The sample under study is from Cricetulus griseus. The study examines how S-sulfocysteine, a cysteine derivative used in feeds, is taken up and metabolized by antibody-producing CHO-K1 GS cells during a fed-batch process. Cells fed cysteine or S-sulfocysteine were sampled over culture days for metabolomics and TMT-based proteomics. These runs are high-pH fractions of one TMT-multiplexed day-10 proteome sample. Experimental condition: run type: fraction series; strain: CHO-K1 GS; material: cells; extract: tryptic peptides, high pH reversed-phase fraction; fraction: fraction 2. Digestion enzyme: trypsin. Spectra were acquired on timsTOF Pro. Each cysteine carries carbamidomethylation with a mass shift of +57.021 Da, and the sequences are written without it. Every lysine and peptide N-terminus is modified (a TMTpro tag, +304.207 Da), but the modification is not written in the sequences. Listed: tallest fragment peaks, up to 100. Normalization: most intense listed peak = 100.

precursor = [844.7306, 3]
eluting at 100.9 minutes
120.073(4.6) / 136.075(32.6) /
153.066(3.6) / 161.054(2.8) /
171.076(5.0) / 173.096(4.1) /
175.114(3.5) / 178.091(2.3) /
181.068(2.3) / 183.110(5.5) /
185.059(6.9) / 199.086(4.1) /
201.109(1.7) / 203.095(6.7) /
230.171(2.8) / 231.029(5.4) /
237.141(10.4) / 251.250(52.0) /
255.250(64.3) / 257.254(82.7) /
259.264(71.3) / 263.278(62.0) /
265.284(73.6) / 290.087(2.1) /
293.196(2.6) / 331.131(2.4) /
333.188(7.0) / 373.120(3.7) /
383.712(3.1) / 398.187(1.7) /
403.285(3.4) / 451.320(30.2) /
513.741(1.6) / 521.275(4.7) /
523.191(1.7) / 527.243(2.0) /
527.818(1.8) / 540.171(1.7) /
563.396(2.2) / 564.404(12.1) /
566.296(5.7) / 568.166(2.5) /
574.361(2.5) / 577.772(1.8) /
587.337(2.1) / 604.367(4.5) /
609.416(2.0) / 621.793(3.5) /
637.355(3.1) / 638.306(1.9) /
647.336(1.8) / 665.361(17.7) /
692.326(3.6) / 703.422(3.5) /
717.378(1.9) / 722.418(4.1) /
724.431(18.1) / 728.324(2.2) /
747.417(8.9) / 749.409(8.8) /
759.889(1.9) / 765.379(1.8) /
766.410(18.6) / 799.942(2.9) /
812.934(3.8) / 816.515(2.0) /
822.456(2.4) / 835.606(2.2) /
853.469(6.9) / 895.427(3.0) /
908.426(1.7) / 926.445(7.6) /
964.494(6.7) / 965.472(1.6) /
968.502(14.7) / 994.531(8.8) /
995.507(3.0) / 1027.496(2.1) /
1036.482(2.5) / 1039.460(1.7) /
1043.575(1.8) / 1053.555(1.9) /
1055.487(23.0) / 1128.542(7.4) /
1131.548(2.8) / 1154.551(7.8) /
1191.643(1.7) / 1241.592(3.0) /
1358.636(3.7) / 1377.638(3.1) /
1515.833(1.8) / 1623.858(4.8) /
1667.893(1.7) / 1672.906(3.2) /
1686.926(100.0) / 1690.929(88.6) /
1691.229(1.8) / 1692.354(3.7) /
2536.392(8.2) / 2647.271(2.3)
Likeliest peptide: TCVTCEVSYCDECLK - near certain, 99%
Formula: C92[13C]14H172N22[15N]4O36S4; Precursor mass error: +1.5 ppm; Cleavages seen: 13 of 14; Species: Cricetulus griseus; Neutral mass: 2531.170 Da
Matched peaks: y1 = 451.320, y2 = 564.404, y3 = 724.431, y4 = 853.469, y5 = 968.502, y6 = 1128.542, b2 = 566.296, b3 = 665.361, b4 = 766.410, b5 = 926.445, b6 = 1055.487, b7 = 1154.551, b8 = 1241.592, b5-H2O = 908.426, a3 = 637.355, immonium Y = 136.075